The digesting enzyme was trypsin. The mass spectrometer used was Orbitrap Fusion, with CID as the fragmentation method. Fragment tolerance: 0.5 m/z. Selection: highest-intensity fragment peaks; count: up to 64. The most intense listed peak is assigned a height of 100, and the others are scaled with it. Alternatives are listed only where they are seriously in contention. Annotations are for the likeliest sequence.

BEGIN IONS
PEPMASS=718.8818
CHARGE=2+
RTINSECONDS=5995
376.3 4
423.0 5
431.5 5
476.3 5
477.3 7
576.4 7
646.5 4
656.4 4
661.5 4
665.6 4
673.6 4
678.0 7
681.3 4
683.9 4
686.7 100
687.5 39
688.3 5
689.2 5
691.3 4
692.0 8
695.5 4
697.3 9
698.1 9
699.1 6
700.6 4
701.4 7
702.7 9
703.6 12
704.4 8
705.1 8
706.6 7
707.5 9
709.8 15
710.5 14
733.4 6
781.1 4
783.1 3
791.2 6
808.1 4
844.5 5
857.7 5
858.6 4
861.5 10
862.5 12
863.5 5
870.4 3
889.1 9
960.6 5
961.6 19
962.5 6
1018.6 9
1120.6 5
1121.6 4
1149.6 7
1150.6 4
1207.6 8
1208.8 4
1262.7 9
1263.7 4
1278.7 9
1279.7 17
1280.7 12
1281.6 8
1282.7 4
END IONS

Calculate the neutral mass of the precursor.
1435.749 Da, obtained as 2 × (m/z − 1.00728).

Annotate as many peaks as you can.
476.3 [y(4)], 477.3 [b(2)], 576.4 [b(3)], 646.5 [y(6)], 687.5 [b(4)-NH3], 688.3 [b(4)-NH3 13C], 704.4 [b(4)], 709.8 [precursor-H2O++], 733.4 [y(7)], 861.5 [y(8)], 862.5 [b(6)], 863.5 [b(6) 13C], 960.6 [y(9)], 961.6 [b(7)], 962.5 [b(7) 13C], 1018.6 [b(8)], 1120.6 [y(10)], 1121.6 [y(10) 13C], 1149.6 [b(9)], 1150.6 [b(9) 13C], 1262.7 [b(10)], 1263.7 [b(10) 13C]

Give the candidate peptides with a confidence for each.
[TMT6plex]-SC[Carbamidomethyl]VQSAVGMLR (confident, 99%)

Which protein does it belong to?
E3 ubiquitin-protein ligase RNF213 (RNF213, Q63HN8), residues 3538 to 3548.

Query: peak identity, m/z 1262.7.
The identity of the m/z 1262.7 peak is b(10): the first 10 residues (SCVQSAVGML), charge 1+.